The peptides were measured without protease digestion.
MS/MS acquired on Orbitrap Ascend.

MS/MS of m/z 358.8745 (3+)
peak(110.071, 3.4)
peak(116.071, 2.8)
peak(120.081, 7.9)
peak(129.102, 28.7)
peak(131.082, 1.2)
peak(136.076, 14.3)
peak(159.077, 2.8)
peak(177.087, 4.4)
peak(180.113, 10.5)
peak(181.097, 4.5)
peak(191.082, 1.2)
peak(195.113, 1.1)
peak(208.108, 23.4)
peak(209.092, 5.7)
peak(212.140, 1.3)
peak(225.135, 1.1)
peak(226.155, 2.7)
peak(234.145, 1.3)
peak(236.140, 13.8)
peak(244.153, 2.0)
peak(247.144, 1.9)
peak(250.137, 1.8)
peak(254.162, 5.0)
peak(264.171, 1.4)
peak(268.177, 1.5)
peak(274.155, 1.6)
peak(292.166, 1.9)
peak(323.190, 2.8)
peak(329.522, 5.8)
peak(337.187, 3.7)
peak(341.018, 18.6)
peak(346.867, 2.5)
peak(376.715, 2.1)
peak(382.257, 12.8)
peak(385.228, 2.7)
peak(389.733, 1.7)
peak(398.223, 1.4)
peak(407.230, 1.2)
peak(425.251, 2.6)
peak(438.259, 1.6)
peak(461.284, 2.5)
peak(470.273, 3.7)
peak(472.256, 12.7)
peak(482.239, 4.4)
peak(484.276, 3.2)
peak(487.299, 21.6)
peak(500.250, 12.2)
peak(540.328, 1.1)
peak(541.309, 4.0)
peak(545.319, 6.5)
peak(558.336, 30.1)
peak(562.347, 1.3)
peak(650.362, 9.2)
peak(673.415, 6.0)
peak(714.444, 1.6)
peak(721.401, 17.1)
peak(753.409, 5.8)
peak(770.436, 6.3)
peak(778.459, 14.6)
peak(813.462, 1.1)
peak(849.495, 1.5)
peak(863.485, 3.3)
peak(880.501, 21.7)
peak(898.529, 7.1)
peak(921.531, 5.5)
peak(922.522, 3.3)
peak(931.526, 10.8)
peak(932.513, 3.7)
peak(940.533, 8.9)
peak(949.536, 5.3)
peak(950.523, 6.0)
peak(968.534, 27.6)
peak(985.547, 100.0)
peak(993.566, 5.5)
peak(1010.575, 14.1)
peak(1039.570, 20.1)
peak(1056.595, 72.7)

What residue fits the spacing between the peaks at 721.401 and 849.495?
The gap equals 128.094 and corresponds to lysine (K), which has a residue mass of 128.095.

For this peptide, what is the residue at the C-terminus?
Alanine, A.

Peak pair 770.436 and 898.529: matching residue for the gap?
It works out to 128.093, which fits lysine (K) (residue mass 128.095).

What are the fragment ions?
177.087 -> y2, 461.284 -> y4, 558.336 -> y5, 721.401 -> y6, 849.495 -> y7, 425.251 -> y7++, 770.436 -> b6, 898.529 -> b7, 159.077 -> y2-H2O, 540.328 -> y5-H2O, 541.309 -> y5-NH3, 208.108 -> b2-H2O, 209.092 -> b2-NH3, 337.187 -> b3-NH3, 500.250 -> b4-NH3, 250.137 -> b4-H2O++, 753.409 -> b6-NH3, 376.715 -> b6-H2O++, 968.534 -> b8-NH3, 484.276 -> b8-H2O++, 226.155 -> int. PK, 254.162 -> int. PR, 264.171 -> int. KY-CO, 292.166 -> int. KY, 382.257 -> int. PRK, 545.319 -> int. KYPR, 136.076 -> immonium Y

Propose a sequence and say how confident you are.
  QPKYPRKSA (0.99)

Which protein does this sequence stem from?
Large ribosomal subunit protein uL23 (RPL23A, P62750), residues 57 to 65.

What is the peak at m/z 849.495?
The ion at m/z 849.495 is y7, corresponding to the last 7 residues (KYPRKSA), charge 1+.